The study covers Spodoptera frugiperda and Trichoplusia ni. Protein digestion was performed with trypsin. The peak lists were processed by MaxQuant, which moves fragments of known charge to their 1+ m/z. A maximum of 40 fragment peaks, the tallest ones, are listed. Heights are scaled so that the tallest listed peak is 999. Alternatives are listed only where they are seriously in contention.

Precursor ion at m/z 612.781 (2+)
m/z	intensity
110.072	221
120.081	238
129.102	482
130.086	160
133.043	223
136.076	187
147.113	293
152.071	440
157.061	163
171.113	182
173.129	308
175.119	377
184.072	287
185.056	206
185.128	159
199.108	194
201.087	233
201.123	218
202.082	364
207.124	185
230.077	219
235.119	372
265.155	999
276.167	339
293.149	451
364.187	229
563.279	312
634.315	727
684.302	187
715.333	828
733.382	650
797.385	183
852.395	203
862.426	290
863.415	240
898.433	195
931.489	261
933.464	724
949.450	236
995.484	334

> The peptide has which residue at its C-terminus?
Lysine, symbol K.

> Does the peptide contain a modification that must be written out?
Yes. To report: oxidation on M6.

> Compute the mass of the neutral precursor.
It comes to 1223.547 Da, via (m/z − 1.00728) × 2.

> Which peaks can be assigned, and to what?
* 120.08 = immonium F
* 129.10 = y(1)-H2O
* 130.09 = y(1)-NH3
* 147.11 = y(1)
* 202.08 = a(2)
* 230.08 = b(2)
* 684.30 = y(5)
* 797.39 = y(6)
* 898.43 = y(7)
* 931.49 = y(8)-CH4SO
* 995.48 = y(8)

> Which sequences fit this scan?
NDPTIM[Oxidation]EFNK [almost certain]

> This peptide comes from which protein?
Crossover junction endonuclease MUS81 (SFRICE_008977, A0A2H1VVG8, Spodoptera frugiperda), residues 350 to 359 (other genes whose proteins hold it: 1).